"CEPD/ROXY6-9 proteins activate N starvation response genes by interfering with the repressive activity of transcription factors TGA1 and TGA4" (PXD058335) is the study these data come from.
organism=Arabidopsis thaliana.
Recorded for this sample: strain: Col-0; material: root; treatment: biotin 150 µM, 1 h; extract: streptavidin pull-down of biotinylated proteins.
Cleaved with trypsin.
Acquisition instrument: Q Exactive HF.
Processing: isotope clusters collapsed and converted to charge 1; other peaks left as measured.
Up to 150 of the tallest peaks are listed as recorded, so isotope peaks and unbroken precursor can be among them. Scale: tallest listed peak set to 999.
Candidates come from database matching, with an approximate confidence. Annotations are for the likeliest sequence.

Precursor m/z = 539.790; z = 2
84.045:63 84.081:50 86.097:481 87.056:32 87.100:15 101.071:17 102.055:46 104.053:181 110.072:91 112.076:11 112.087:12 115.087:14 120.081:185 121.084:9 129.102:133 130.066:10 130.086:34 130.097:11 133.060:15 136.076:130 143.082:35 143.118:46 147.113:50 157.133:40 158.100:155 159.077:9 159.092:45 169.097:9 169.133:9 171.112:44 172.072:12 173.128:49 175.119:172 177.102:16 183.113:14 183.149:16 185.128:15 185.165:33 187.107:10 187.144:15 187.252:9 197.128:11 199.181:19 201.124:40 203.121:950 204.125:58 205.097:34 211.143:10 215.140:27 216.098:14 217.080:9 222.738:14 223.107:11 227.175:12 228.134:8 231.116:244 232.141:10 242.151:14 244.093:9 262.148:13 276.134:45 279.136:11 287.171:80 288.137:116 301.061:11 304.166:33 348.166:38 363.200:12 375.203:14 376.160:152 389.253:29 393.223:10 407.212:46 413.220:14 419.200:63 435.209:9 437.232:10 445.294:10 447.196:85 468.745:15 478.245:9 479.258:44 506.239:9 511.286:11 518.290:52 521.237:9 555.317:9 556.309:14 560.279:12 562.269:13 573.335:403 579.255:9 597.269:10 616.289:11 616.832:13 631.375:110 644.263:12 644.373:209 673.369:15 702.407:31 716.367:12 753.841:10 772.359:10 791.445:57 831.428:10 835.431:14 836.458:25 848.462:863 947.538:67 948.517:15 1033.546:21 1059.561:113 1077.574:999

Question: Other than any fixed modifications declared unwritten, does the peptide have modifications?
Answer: No, none.

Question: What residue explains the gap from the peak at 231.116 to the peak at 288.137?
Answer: The residue matching the gap of 57.021 is glycine (G), residue mass 57.021.

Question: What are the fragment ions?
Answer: 86.097 (immonium L/I), 87.100 (immonium L/I M+1), 104.053 (immonium M), 112.087 (immonium R-17), 120.081 (immonium F), 121.084 (immonium F M+1), 169.097 (internal AP), 175.119 (y1), 177.102 (internal GF-28), 183.149 (internal PL-28), 187.144 (internal LT-28), 197.128 (internal LT-18), 203.121 (a2), 204.125 (a2 M+1), 205.097 (internal GF), 211.143 (internal PL), 215.140 (internal LT), 231.116 (b2), 262.148 (y2), 276.134 (internal GFA), 287.171 (y5^2+), 288.137 (b3), 304.166 (internal VGF), 363.200 (y3), 375.203 (internal VGFA), 407.212 (a4), 435.209 (b4), 478.245 (a5), 506.239 (b5), 556.309 (y5-17), 573.335 (y5), 644.373 (y6), 791.445 (y7), 831.428 (y8-17), 848.462 (y8), 947.538 (y9)

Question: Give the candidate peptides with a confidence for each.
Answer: MVGFAPLTSR
Certainty: near certain, 99%